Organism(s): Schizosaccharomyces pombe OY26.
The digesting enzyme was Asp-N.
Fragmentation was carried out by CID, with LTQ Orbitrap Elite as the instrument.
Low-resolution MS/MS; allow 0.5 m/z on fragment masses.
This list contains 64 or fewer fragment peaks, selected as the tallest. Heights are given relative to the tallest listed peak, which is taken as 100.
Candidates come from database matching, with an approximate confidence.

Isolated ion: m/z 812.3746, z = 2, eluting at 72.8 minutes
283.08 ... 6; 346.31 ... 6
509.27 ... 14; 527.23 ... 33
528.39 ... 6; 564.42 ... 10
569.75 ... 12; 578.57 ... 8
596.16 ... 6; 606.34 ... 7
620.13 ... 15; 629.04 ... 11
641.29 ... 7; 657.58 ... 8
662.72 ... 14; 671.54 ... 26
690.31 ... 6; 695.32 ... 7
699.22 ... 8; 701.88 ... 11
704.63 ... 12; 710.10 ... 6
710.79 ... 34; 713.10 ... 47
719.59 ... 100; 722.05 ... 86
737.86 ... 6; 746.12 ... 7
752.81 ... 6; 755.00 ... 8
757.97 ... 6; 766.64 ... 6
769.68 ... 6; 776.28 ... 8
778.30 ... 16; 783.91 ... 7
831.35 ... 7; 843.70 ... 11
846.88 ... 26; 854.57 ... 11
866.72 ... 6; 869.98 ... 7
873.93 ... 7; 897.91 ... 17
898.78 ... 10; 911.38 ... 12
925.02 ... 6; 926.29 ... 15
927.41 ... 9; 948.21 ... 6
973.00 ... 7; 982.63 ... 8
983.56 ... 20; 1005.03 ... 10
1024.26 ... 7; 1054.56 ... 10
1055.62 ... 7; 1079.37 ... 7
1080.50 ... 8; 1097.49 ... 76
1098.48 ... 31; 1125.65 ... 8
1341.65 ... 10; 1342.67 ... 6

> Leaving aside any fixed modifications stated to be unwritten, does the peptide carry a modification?
No modification to report.

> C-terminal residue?
Tyrosine, i.e. Y.

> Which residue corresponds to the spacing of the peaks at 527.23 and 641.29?
That is a gap of 114.06, so it matches asparagine (N) (residue mass 114.04).

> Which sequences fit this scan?
DAPNTAQRENPFTY
Probability: 0.99
Lower-ranked matches: none

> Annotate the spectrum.
283.08 → y2
509.27 → y4-H2O
527.23 → y4
528.39 → y4 13C
641.29 → y5
719.59 → y12++
722.05 → b13++
755.00 → y13++
854.57 → b8
926.29 → y7
927.41 → y7 13C
983.56 → b9
1054.56 → y8
1055.62 → y8 13C
1079.37 → b10-H2O
1080.50 → b10-NH3
1097.49 → b10
1098.48 → b10 13C
1125.65 → y9
1341.65 → b12
1342.67 → b12 13C